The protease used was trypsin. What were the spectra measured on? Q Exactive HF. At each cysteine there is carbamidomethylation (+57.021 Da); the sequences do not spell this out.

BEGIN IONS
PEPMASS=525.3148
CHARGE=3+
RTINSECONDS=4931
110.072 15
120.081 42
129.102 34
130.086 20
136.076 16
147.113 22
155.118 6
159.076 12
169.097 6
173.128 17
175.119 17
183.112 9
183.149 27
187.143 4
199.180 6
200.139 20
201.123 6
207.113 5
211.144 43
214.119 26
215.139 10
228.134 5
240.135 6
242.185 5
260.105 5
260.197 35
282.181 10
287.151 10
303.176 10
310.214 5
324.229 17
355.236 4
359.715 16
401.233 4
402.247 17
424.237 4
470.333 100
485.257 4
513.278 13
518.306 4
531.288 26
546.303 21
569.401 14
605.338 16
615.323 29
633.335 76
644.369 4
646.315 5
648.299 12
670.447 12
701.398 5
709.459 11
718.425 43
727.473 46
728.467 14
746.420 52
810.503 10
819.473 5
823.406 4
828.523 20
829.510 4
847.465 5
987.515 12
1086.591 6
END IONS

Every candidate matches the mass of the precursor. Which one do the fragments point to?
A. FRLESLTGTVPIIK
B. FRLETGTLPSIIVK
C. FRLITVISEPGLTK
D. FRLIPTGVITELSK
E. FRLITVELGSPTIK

The answer is A, FRLESLTGTVPIIK. Looking at matched b and y ions, we get 13 for A, 2 for B, 2 for C, 1 for D and 2 for E.

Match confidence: almost certain
Identified fragments: 147.113 y1 | 260.197 y2 | 187.143 y3²⁺ | 470.333 y4 | 569.401 y5 | 670.447 y6 | 727.473 y7 | 828.523 y8 | 546.303 b4 | 633.335 b5 | 746.420 b6 | 847.465 b7 | 424.237 b7²⁺ | 129.102 y1-H2O | 130.086 y1-NH3 | 242.185 y2-H2O | 709.459 y7-H2O | 355.236 y7-H2O²⁺ | 810.503 y8-H2O | 287.151 b2-NH3 | 615.323 b5-H2O | 1086.591 b10-H2O | 518.306 a4 | 605.338 a5 | 718.425 a6 | 819.473 a7 | 159.076 internal TG | 173.128 internal SL-CO | 183.112 internal SL-H2O | 183.149 internal PI-CO | 201.123 internal SL | 211.144 internal PI | 215.139 internal LT | 310.214 internal VPI | 324.229 internal PII | 120.081 imm. F